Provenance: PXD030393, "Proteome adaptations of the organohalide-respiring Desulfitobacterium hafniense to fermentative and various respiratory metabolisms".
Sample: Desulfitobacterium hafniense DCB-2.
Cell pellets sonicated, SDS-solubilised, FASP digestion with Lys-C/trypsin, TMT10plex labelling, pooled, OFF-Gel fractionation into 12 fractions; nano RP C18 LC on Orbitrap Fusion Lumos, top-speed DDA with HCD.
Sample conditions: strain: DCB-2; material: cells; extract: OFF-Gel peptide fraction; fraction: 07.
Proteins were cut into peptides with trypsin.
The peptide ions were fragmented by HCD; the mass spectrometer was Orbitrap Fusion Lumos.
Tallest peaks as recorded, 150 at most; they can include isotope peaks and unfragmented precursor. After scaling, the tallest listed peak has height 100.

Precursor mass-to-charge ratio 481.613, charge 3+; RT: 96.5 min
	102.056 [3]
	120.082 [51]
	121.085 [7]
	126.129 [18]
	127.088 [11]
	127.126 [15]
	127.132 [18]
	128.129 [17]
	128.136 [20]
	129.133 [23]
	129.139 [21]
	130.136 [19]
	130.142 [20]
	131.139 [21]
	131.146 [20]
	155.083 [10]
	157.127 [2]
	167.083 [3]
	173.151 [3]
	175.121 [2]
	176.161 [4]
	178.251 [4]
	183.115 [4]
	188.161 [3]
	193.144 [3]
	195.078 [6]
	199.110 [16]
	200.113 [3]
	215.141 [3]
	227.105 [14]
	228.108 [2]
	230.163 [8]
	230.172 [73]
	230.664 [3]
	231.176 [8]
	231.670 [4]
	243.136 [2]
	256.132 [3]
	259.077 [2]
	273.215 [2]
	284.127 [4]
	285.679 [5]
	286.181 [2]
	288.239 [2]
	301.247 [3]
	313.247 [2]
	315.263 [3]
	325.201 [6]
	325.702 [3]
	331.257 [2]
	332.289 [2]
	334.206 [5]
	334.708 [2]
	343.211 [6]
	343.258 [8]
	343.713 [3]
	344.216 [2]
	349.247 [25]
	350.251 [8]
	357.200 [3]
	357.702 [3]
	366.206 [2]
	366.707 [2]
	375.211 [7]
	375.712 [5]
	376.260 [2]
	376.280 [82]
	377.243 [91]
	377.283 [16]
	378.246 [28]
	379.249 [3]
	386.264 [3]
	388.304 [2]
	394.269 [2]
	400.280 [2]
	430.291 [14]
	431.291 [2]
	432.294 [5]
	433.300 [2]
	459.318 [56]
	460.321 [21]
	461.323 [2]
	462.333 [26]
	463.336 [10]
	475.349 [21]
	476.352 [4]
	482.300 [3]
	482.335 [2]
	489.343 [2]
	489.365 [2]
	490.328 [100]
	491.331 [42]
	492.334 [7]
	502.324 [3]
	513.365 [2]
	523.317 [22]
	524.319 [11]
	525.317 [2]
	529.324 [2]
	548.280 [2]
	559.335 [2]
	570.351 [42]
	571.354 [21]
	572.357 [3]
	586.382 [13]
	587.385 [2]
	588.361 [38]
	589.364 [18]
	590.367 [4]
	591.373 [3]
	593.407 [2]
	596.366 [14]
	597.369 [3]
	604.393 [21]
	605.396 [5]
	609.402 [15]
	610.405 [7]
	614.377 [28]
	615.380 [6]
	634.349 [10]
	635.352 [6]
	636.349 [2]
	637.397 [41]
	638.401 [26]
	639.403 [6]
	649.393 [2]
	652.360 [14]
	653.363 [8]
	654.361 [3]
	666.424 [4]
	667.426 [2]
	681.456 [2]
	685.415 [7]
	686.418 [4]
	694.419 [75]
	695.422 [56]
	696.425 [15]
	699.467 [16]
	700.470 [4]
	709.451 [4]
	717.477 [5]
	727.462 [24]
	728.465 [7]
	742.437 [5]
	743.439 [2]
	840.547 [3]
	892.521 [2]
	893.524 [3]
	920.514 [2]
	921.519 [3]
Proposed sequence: [TMT6plex]-FIFGPEM[Oxidation]K[TMT6plex]
Probability: 99%
Calculated mass: 1441.8045 Da
Cleavages seen: 7 of 7
Protein: Glutamine--scyllo-inositol transaminase (Dhaf_4493, B8FWJ6)
Residues: 32-39
Organism: Desulfitobacterium hafniense
Fragment matches: Imm-E (102.056); Imm-F (120.082); Imm-F iso1 (121.085); reporter ion (126.129); GP-CO internal (127.088); reporter ion (127.126); reporter ion (127.132); reporter ion (128.129); reporter ion (128.136); reporter ion (129.133); reporter ion (129.139); reporter ion (130.136); reporter ion (130.142); reporter ion (131.139); reporter ion (131.146); GP internal (155.083); PE-CO internal (199.110); PE-CO internal iso1 (200.113); PE internal (227.105); PE internal iso1 (228.108); cleaved tag (230.172); cleaved tag iso1 (231.176); GPE internal (284.127); y4-CH4SO++ (343.211); y4-CH4SO++ iso1 (343.713); y4-CH4SO++ iso2 (344.216); a1 (349.247); a1 iso1 (350.251); y4-H2O++ (366.206); y4++ (375.211); y4++ iso1 (375.712); y1 (376.280); b1 (377.243); y1 iso1 (377.283); b1 iso1 (378.246); b1 iso2 (379.249); y2-CH4SO (459.318); y2-CH4SO iso1 (460.321); y2-CH4SO iso2 (461.323); a2 (462.333); a2 iso1 (463.336); b2 (490.328); b2 iso1 (491.331); b2 iso2 (492.334); y2 (523.317); y2 iso1 (524.319); y3-CH4SO (588.361); y3-CH4SO iso1 (589.364); y3-CH4SO iso2 (590.367); y3-CH4SO iso3 (591.373); a3 (609.402); a3 iso1 (610.405); y3-H2O (634.349); y3-H2O iso1 (635.352); b3 (637.397); b3 iso1 (638.401); b3 iso2 (639.403); y3 (652.360); y3 iso1 (653.363); y3 iso2 (654.361); a4 (666.424); a4 iso1 (667.426); y4-CH4SO (685.415); y4-CH4SO iso1 (686.418); b4 (694.419); b4 iso1 (695.422); b4 iso2 (696.425); y5-CH4SO (742.437); y5-CH4SO iso1 (743.439); a6 (892.521); a6 iso1 (893.524); b6 (920.514)